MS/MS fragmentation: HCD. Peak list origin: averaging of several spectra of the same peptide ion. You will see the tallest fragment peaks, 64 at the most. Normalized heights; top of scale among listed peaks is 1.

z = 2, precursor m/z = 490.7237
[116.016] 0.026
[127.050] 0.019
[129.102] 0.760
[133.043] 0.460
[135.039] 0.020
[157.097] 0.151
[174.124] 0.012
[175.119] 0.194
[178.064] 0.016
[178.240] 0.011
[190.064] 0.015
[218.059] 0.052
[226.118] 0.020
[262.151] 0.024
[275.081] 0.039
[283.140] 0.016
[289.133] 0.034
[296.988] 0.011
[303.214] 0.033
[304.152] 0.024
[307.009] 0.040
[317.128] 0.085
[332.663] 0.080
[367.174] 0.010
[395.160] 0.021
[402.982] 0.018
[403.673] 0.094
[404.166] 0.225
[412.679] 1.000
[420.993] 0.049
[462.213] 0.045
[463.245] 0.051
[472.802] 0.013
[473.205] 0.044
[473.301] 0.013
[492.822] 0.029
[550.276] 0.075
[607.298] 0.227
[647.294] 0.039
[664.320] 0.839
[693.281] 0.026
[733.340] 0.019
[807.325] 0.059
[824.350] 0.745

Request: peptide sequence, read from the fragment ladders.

Precursor m/z 490.7237, charge 2+, neutral mass 979.433 Da.

From a start of water plus a proton (19.018), the y ions read from the C-terminal end:
y1 175.119: +156.101 = R
y2 303.214: +128.095 = K
y(n) 463.245: +160.031 = a gap that may be C + G (this step gives no order)
y(n) 550.276: +87.031 = S
y(n) 607.298: +57.022 = G
y(n) 664.320: +57.022 = G
y(n) 824.350: +160.030 = a gap that may be C + G (this step gives no order)
From: last y ion; to: whole peptide (MH+); difference: 156.09 = a gap that may be R, or G + V (this step gives no order)

With a proton (1.007) as the starting point, the b ladder from the N-terminus reads:
b(n) 157.097: +156.090 = a gap that may be R, or G + V (this step gives no order)
b(n) 317.128: +160.031 = a gap that may be C + G (this step gives no order)

What the steps support is (156.090 Da)(160.031 Da)GGS(160.031 Da)KR; they leave the rest open.

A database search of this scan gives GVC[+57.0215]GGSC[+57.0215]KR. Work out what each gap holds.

- GV: calculated 156.090, observed 156.090
- C[+57.0215]: calculated 160.031, observed 160.031
- C[+57.0215]: calculated 160.031, observed 160.031
Total: 979.433 Da calculated, 979.433 Da from the precursor.

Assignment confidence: confident, 99%
Interpreted peaks:
129.102  a(2)
133.043  imm(C(cam))
157.097  b(2)
175.119  y(1)
190.064  internal-C[+57.0215]G-CO
218.059  internal-C[+57.0215]G
275.081  internal-C[+57.0215]GG
289.133  a(3)
303.214  y(2)
304.152  y(5)^2
317.128  b(3)
332.663  y(6)^2
404.166  y(7)-NH3^2
412.679  y(7)^2
462.213  y(8)^2
463.245  y(3)
550.276  y(4)
607.298  y(5)
647.294  y(6)-NH3
664.320  y(6)
807.325  y(7)-NH3
824.350  y(7)